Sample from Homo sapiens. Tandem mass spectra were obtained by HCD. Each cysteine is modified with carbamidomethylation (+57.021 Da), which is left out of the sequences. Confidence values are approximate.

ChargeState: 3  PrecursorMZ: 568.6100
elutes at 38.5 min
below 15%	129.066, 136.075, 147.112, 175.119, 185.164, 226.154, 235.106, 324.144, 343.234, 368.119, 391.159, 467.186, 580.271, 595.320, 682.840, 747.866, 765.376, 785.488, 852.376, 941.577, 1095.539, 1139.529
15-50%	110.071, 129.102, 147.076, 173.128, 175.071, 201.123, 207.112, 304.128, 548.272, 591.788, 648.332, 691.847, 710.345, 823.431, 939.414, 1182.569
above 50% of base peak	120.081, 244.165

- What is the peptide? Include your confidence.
  SSFSLSGSQIDDHVPK
Assignment confidence: 0.99

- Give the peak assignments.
  147.112 [y1], 244.165 [y2], 343.234 [y3], 595.320 [y5], 710.345 [y6], 823.431 [y7], 1095.539 [y10], 548.272 [y10^2+], 1182.569 [y11], 591.788 [y11^2+], 648.332 [y12^2+], 691.847 [y13^2+], 765.376 [y14^2+], 175.071 [b2], 129.102 [y1-H2O], 226.154 [y2-H2O], 682.840 [y13-H2O^2+], 304.128 [b3-H2O], 391.159 [b4-H2O], 147.076 [a2], 173.128 [int SL-CO], 201.123 [int SL], 207.112 [int SF-CO], 235.106 [int SF], 368.119 [int DDH], 467.186 [int DDHV], 110.071 [immonium H], 120.081 [immonium F]

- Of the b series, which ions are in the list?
  b2.